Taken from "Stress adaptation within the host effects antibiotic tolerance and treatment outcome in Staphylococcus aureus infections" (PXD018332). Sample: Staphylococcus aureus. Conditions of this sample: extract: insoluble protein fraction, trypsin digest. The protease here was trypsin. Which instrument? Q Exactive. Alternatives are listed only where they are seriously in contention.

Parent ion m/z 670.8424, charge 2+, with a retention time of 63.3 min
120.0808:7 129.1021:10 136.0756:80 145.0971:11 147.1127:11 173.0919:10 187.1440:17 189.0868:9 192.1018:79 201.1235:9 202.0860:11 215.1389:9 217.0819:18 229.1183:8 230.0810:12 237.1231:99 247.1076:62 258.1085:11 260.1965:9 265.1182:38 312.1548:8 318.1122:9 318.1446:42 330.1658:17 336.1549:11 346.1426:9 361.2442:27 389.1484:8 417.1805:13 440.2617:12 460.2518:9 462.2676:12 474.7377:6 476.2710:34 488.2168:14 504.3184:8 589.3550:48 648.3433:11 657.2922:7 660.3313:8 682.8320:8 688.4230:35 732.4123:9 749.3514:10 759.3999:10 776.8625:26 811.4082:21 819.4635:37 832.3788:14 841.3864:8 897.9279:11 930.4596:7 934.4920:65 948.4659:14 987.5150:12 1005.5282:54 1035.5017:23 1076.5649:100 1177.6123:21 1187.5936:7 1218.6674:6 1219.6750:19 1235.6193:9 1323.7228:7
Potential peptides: {"YTAADMVIDTLK": "very high"}
Formula: C59H97N13O20S; Calculated monoisotopic mass: 1339.6694 Da; Bonds covered: 11 of 11; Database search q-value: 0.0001; Neutral mass: 1339.670 Da; Order not shown by the fragments: none
Matched peaks: {"y1-H2O": 129.1021, "imm(Y)": 136.0756, "TA-CO internal": 145.0971, "y1": 147.1127, "TA internal": 173.0919, "TL-CO internal": 187.1440, "DT-CO internal": 189.0868, "ID-CO internal": 201.1235, "TL internal": 215.1389, "DT internal": 217.0819, "ID internal": 229.1183, "a2": 237.1231, "b2-H2O": 247.1076, "AAD internal": 258.1085, "y2": 260.1965, "b2": 265.1182, "IDT-H2O internal": 312.1548, "ADM internal": 318.1122, "b3-H2O": 318.1446, "IDT internal": 330.1658, "b3": 336.1549, "DMV internal": 346.1426, "y3": 361.2442, "AADM internal": 389.1484, "ADMV internal": 417.1805, "y4": 476.2710, "y5": 589.3550, "y6": 688.4230, "y7": 819.4635, "y8": 934.4920, "y9-H2O": 987.5150, "y9": 1005.5282, "y10": 1076.5649, "y11": 1177.6123}